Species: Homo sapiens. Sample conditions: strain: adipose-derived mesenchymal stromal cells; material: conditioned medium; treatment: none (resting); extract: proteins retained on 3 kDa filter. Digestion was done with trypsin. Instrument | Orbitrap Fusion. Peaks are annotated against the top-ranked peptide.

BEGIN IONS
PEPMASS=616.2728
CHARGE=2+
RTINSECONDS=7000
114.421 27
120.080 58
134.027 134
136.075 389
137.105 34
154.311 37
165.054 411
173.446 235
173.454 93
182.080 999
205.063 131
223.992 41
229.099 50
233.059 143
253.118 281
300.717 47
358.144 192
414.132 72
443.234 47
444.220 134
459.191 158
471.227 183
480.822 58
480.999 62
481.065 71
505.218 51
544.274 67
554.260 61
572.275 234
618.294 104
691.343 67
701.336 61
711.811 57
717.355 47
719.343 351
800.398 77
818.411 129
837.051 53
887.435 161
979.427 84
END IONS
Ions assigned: 182.08 [y1], 136.08 [immonium Y], 719.34 [b6], 253.12 [y2], 572.28 [b5], 358.14 [internal PME], 471.23 [internal PMEI], 459.19 [b4], 233.06 [internal C(+58.01)A], 205.06 [internal C(+58.01)A-CO], 818.41 [b7], 618.29 [internal PMEIF], 979.43 [b8], 800.40 [b7-H2O], 414.13 [y3], 691.34 [a6], 701.34 [b6-H2O], 554.26 [b5-H2O], 120.08 [immonium F], 229.10 [internal PM]
Ranked matches:
  TPMEIFVC(+58.01)AY (99%)
Modified residues: carboxymethylation on C8; Elemental formula: C56H82N10O17S2; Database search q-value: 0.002; Protein's organism: Bos taurus; Precursor neutral mass: 1230.531 Da; Cleavage: one end was not made by the enzyme